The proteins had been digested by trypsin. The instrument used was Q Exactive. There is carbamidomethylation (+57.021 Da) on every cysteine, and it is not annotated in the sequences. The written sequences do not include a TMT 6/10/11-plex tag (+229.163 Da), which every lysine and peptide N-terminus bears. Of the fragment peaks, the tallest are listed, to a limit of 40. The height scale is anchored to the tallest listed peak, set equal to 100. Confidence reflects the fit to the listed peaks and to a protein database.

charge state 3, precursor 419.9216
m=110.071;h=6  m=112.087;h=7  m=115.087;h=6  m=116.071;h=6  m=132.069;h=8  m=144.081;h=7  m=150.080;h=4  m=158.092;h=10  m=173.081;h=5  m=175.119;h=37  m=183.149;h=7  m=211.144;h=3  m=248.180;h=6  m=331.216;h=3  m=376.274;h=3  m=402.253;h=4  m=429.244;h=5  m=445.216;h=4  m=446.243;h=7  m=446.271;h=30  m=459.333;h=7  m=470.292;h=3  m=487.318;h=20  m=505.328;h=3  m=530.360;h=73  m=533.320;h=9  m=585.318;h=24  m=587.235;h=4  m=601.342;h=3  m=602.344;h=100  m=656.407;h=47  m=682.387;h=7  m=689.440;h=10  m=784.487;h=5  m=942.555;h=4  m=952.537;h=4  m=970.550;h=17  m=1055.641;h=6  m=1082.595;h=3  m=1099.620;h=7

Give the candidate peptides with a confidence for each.
TRDPITGLR (confident, 99%)

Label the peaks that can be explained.
- 112.087: imm R-NH3
- 158.092: y_1-NH3
- 175.119: y_1
- 183.149: internal PI-CO
- 211.144: internal PI
- 331.216: b_1
- 429.244: y_4-NH3
- 446.271: y_4
- 470.292: b_2-NH3
- 487.318: b_2
- 533.320: b_8-H2O++
- 585.318: b_3-NH3
- 602.344: b_3
- 656.407: y_6
- 942.555: a_7
- 952.537: b_7-H2O
- 970.550: b_7

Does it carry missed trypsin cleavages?
Cleavage was missed after R2, for a total of 1.

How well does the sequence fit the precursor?
m/z (calc) = 419.9207; error = +2.1 ppm.

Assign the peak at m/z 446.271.
m/z 446.271 = y_4; the last 4 residues (TGLR), charge 1+.